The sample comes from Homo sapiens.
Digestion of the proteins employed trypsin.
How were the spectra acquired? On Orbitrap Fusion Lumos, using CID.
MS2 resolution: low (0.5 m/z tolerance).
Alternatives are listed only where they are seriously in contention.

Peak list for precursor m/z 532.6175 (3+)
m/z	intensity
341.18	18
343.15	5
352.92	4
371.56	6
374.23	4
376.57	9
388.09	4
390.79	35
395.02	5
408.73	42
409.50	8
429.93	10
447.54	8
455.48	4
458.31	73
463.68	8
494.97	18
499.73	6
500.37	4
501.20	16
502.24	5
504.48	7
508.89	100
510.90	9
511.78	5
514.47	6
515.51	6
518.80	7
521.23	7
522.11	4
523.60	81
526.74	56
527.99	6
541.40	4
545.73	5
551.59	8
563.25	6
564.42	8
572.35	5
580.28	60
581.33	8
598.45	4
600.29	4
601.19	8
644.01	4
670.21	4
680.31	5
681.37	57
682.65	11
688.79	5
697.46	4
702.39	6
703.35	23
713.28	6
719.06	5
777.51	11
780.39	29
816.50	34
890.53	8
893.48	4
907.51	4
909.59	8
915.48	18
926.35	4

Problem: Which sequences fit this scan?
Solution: [TMT6plex]-VNEMIVTGQYGR [secure, 99%]

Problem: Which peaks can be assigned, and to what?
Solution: b7++ = 508.89 | b6++ = 458.31 | y5 = 580.28 | y6 = 681.37 | precursor-H2O+++ = 526.74 | b5++ = 408.73 | y7++ = 390.79 | b5 = 816.50 | y7 = 780.39 | b4 = 703.35 | b6 = 915.48 | y6++ = 341.18 | y5 isotope = 581.33 | y8++ = 447.54 | y5-NH3 = 563.25 | b3 = 572.35 | y8 = 893.48

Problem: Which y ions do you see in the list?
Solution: y5, y6, y7 and y8.

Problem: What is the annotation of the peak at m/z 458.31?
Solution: For m/z 458.31, the assignment is b6++: the first 6 residues (VNEMIV), charge 2+.

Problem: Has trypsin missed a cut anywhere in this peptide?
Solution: No site was missed.

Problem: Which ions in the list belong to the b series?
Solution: b3, b4, b5, b6 and b7.